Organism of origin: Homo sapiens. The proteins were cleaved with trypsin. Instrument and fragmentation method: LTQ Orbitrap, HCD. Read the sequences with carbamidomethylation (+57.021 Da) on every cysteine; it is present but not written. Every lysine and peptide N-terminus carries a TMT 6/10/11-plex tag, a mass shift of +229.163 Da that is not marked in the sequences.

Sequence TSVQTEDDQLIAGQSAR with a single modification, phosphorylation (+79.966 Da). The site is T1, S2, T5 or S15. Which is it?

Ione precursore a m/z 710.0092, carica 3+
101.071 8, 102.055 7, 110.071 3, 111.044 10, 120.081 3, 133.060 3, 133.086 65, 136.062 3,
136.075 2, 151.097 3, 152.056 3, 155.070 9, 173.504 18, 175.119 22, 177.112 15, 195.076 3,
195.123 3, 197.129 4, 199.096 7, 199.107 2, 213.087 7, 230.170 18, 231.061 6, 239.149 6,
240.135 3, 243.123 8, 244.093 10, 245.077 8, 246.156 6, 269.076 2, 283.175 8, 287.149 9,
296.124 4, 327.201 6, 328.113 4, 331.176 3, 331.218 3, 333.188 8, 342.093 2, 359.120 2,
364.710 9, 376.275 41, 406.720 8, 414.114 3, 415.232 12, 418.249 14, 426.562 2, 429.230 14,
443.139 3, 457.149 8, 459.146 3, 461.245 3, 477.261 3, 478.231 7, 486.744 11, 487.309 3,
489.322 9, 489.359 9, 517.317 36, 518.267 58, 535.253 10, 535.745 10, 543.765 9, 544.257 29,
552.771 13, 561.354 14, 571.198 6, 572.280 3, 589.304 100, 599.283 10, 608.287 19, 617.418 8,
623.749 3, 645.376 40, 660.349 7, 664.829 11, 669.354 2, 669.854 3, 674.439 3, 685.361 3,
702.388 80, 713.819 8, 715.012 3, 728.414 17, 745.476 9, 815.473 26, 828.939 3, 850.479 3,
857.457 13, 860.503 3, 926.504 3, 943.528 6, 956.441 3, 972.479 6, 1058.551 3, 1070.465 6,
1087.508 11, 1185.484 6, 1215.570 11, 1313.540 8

Ion evidence (b(2) at 418.249, b(3) at 517.317 and b(4) at 645.376) fits T5, not S2. Supporting ion data: b(2) at 418.249, b(3) at 517.317 and b(4) at 645.376. Fit: T5, not T1. Putting the modification on T5 matches y(5) at 518.267, y(6) at 589.304 and y(7) at 702.388; putting it on S15 does not. The site is T5, that is, TSVQT[Phospho]EDDQLIAGQSAR.

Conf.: very high
Explained peaks:
| m/z | ion |
|---|---|
| 101.071 | immonium Q |
| 102.055 | immonium E |
| 175.119 | y(1) |
| 230.170 | intact tag |
| 231.061 | internal DD |
| 244.093 | internal DQ |
| 245.077 | internal ED |
| 246.156 | y(2) |
| 331.218 | b(1) |
| 333.188 | y(3) |
| 359.120 | internal DDQ |
| 418.249 | b(2) |
| 461.245 | y(4) |
| 489.322 | a(3) |
| 517.317 | b(3) |
| 518.267 | y(5) |
| 572.280 | y(6)-NH3 |
| 589.304 | y(6) |
| 645.376 | b(4) |
| 685.361 | y(7)-NH3 |
| 702.388 | y(7) |
| 728.414 | b(5)-H3PO4 |
| 815.473 | y(8) |
| 857.457 | b(6)-H3PO4 |
| 926.504 | y(9)-NH3 |
| 943.528 | y(9) |
| 972.479 | b(7)-H3PO4 |
| 1058.551 | y(10) |
| 1070.465 | b(7) |
| 1087.508 | b(8)-H3PO4 |
| 1185.484 | b(8) |
| 1215.570 | b(9)-H3PO4 |
| 1313.540 | b(9) |